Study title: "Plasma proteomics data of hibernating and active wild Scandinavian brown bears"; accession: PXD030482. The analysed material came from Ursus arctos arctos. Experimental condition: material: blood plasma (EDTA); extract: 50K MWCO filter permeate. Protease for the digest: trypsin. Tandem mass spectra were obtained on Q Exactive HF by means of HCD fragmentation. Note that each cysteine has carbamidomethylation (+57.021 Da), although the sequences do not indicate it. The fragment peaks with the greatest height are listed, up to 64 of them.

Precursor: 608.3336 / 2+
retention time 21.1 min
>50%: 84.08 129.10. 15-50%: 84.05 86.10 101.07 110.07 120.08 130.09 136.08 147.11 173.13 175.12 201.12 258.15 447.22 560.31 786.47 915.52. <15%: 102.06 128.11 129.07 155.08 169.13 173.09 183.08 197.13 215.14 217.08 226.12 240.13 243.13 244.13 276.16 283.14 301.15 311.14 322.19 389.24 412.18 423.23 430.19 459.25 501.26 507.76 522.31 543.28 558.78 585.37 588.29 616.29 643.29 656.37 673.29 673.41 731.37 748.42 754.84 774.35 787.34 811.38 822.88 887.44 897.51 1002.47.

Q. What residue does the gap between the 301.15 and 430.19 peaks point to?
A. A gap of 129.04 fits glutamate (E), residue mass 129.04.

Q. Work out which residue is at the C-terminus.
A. The residue is lysine (K).

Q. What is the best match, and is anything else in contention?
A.
- GDKELLIGNEK (99%)

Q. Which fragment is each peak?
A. y1-H2O (129.10) | Imm-K-NH3 (84.08) | Imm-L/I (86.10) | y1 (147.11) | y4 (447.22) | y8 (915.52) | Imm-E-H2O (84.05) | y1-NH3 (130.09) | y5 (560.31) | y7 (786.47) | y2-H2O (258.15) | Imm-E (102.06) | y2 (276.16) | b4 (430.19) | y9++ (522.31) | b4-H2O (412.18) | b3-H2O (283.14) | b5 (543.28) | b3 (301.15) | y8-H2O (897.51) | b6 (656.37)

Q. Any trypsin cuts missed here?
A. Number missed: 1, directly after K3.

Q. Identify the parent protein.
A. Fibrinogen alpha chain (A0A452RFM8, Ursus americanus), residues 638 to 648; it is shared, with other genes numbering 2.

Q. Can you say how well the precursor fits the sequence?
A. Calc. m/z 608.3326, error +1.6 ppm.

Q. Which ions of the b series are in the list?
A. b3, b4, b5 and b6.